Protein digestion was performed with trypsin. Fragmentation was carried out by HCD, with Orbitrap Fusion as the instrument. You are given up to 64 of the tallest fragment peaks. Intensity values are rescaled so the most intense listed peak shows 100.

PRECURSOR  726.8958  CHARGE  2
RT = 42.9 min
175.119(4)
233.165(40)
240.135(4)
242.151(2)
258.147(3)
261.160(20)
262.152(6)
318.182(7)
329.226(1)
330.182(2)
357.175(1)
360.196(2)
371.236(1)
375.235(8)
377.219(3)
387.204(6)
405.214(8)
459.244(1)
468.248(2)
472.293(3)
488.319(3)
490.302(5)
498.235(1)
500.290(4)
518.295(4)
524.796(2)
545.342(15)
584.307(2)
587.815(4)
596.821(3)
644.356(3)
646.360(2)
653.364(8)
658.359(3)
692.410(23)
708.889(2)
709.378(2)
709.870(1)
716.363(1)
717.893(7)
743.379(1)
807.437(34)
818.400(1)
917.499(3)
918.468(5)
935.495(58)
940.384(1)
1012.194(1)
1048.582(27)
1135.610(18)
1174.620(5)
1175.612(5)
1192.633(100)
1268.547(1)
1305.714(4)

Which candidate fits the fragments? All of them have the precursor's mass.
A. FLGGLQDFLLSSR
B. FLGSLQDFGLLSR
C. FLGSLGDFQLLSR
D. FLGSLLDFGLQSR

B fits best. Looking at matched b and y ions, we get 9 for A, 21 for B, 17 for C and 15 for D.

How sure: secure, 99%
Marked peaks:
1192.633	y11
935.495	y8
233.165	a2
807.437	y7
1048.582	y9
692.410	y6
261.160	b2
1135.610	y10
545.342	y5
653.364	y12++
375.235	y3
405.214	b4
318.182	b3
717.893	precursor-H2O++
262.152	y2
387.204	b4-H2O
918.468	y8-NH3
490.302	a5
1175.612	y11-NH3
1174.620	b11-NH3
518.295	b5
587.815	y11-H2O++
240.135	int. LGS-H2O
1305.714	y12
175.119	y1
500.290	b5-H2O
644.356	y12-H2O++
596.821	y11++
377.219	a4
488.319	y4
258.147	int. LGS
468.248	y8++
646.360	b6
242.151	int. LQ
524.796	y9++
743.379	b7-H2O
459.244	y8-H2O++
357.175	int. LQD